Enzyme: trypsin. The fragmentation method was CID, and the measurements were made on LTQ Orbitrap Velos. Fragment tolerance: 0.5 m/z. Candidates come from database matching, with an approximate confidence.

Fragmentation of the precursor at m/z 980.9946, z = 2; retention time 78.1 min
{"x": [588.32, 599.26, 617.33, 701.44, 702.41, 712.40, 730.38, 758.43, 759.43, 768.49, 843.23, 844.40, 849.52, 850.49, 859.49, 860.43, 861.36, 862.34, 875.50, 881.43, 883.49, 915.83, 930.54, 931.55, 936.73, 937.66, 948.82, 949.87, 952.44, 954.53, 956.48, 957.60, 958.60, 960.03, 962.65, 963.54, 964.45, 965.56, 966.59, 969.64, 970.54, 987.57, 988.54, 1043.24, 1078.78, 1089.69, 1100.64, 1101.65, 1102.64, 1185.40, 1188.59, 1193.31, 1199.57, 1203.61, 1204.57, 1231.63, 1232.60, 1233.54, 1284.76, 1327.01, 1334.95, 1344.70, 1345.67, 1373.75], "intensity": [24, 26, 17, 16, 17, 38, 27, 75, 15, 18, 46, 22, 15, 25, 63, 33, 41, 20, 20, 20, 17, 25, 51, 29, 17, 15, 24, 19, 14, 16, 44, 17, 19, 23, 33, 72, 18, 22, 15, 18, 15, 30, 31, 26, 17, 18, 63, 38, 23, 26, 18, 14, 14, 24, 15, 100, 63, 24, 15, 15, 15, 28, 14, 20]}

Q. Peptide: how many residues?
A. A total of 19 residues.

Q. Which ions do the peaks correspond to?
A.
ion	m/z
y12	1231.63
y7	758.43
y8	859.49
y12 13C	1232.60
y11	1100.64
y9	930.54
b9-H2O	956.48
b8	861.36
y11 13C	1101.65
b7-H2O	712.40
y8 13C	860.43
y10	987.57
y9 13C	931.55
y13	1344.70
b7	730.38
b6-H2O	599.26
b12	1203.61
y5	588.32
b8 13C	862.34
b14	1373.75
a7	702.41
b9-H2O 13C	957.60
b6	617.33
y6	701.44
y7 13C	759.43
b12 13C	1204.57
y13 13C	1345.67

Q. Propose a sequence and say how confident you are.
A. EMGADLIMIGATGLNAVER
Certainty: very high, 99%

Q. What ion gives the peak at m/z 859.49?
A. m/z 859.49, ion y8, the last 8 residues (TGLNAVER), charge 1+.